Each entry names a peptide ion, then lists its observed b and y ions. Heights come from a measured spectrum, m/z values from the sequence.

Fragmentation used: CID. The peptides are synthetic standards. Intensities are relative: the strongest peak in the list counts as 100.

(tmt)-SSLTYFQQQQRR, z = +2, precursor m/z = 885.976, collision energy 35
'317.202','8' = b1; '404.234','15' = b2; '459.279','3' = y3; '495.765','1' = y7(2+); '517.318','23' = b3;
'577.297','4' = y8(2+); '587.337','3' = y4; '618.366','31' = b4; '627.821','3' = y9(2+); '684.363','11' = y10(2+);
'715.396','4' = y5; '727.879','18' = y11(2+); '781.429','34' = b5; '798.920','100' = b11(2+); '843.454','11' = y6;
'928.498','30' = b6; '990.523','7' = y7; '1056.556','27' = b7; '1153.586','6' = y8; '1184.615','20' = b8;
'1254.634','6' = y9; '1312.673','14' = b9; '1367.718','4' = y10; '1440.732','13' = b10; '1454.750','3' = y11;
'1596.833','87' = b11

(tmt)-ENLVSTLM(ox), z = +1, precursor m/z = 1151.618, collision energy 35
'359.213','4' = b1; '473.256','12' = b2; '586.340','32' = b3; '685.408','73' = b4; '772.440','30' = b5;
'793.412','1' = y7; '873.488','47' = b6; '986.572','100' = b7

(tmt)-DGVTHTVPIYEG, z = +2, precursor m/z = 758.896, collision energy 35
'345.197','1' = b1; '368.145','9' = y3; '420.724','5' = b6(2+); '470.258','6' = b7(2+); '501.287','3' = b3;
'518.785','5' = b8(2+); '558.290','4' = y10(2+); '575.327','22' = b9(2+); '578.282','68' = y5; '602.335','5' = b4;
'656.859','24' = b10(2+); '677.350','4' = y6; '721.380','45' = b11(2+); '739.394','4' = b5; '840.441','14' = b6;
'915.457','2' = y8; '939.510','100' = b7; '1016.505','2' = y9; '1149.646','3' = b9; '1172.595','1' = y11

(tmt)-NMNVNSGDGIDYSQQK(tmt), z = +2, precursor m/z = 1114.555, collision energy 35
'344.213','5' = b1; '376.276','25' = y1; '475.254','11' = b2; '504.334','10' = y2; '589.297','17' = b3;
'632.393','5' = y3; '641.827','4' = y9(2+); '670.338','4' = y10(2+); '688.365','13' = b4; '713.854','2' = y11(2+);
'719.425','13' = y4; '770.876','13' = y12(2+); '802.408','14' = b5; '820.410','5' = y13(2+); '882.488','75' = y5;
'889.440','6' = b6; '946.461','8' = b7; '997.515','24' = y6; '1061.488','100' = b8; '1118.510','4' = b9;
'1167.621','98' = y8; '1231.594','11' = b10; '1282.648','4' = y9; '1339.669','12' = y10; '1346.621','43' = b11;
'1426.701','13' = y11; '1509.684','8' = b12; '1540.744','13' = y12; '1596.716','1' = b13; '1639.812','2' = y13;
'1724.775','2' = b14; '1753.855','1' = y14; '1852.833','6' = b15

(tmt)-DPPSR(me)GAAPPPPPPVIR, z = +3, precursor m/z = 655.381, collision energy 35
'291.192','1' = y5(2+); '339.719','2' = y6(2+); '345.197','26' = b1; '388.245','3' = y7(2+); '398.729','2' = b5(2+);
'436.771','3' = y8(2+); '462.759','2' = b7(2+); '484.324','3' = y4; '485.298','9' = y9(2+); '498.277','11' = b8(2+);
'546.804','7' = b9(2+); '581.377','2' = y5; '595.330','5' = b10(2+); '626.335','1' = b4; '643.856','2' = b11(2+);
'678.430','3' = y6; '692.383','1' = b12(2+); '740.909','2' = b13(2+); '775.482','7' = y7; '810.473','100' = y16(2+);
'838.970','7' = b15(2+); '872.535','7' = y8; '895.512','5' = b16(2+); '969.588','7' = y9; '995.547','2' = b8;
'1168.684','2' = y12

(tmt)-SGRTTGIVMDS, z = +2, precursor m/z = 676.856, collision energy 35
'395.224','1' = b6(2+); '451.766','3' = b7(2+); '501.301','9' = b8(2+); '530.325','1' = b3; '566.821','12' = b9(2+);
'621.291','2' = y6; '624.334','100' = b10(2+); '631.372','1' = b4; '902.526','3' = b7; '1001.594','4' = b8

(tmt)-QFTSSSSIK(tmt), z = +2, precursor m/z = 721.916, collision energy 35
'332.216','2' = y4(2+); '358.229','3' = b1; '375.732','4' = y5(2+); '376.276','100' = y1; '469.771','2' = y7(2+);
'489.360','28' = y2; '505.297','35' = b2; '543.306','23' = y8(2+); '576.392','3' = y3; '606.345','3' = b3;
'663.424','5' = y4; '693.377','68' = b4; '750.456','3' = y5; '780.409','2' = b5; '837.488','3' = y6;
'867.441','2' = b6; '938.536','24' = y7; '954.473','23' = b7; '1067.557','53' = b8; '1085.604','25' = y8